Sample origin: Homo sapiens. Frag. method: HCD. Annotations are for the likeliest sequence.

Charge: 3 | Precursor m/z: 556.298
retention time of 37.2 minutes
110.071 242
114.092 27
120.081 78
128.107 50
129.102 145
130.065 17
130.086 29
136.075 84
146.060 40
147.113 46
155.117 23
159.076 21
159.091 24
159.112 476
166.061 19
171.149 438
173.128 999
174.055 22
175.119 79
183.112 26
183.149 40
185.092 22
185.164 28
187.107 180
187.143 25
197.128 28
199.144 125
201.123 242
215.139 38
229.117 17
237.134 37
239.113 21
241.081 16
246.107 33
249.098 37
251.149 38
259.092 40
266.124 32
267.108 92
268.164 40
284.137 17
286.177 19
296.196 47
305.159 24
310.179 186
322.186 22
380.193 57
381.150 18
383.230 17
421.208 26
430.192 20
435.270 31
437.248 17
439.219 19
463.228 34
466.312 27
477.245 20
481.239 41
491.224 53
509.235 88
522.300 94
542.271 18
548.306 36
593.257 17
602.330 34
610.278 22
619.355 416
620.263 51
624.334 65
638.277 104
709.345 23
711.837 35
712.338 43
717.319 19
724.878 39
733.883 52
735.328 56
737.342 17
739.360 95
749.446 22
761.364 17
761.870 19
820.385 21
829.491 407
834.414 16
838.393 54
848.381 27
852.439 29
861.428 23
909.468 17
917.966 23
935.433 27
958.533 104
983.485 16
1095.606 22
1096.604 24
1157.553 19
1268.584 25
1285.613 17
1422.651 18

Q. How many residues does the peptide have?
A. 14 residues.

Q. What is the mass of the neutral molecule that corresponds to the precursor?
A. M = (m/z − 1.00728) × 3 = 1665.872 Da.

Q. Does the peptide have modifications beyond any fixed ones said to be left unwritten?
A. None to report.

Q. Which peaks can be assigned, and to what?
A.
175.119,y1 +R
322.186,y2 +F
435.270,y3 +L
522.300,y4 +S
619.355,y5 +P
310.179,y5++
829.491,y7 +PI
958.533,y8 +E
733.883,y12++
201.123,b2 +TV
709.345,b6
838.393,b7 +E
305.159,y2-NH3
602.330,y5-NH3
724.878,y12-H2O++
183.112,b2-H2O
820.385,b7-H2O
173.128,a2
185.092,int. PS
229.117,int. VE
239.113,int. HE-CO
241.081,int. EE-H2O
249.098,int. HE-H2O
251.149,int. LH
259.092,int. EE
267.108,int. HE
380.193,int. ELH
477.245,int. LHEP
509.235,int. EELH
110.071,imm. H
120.081,imm. F

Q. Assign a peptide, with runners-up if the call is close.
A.
1. TVEELHEPIPSLFR - 99%

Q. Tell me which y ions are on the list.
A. y1, y2, y3, y4, y5, y7, y8 and y12.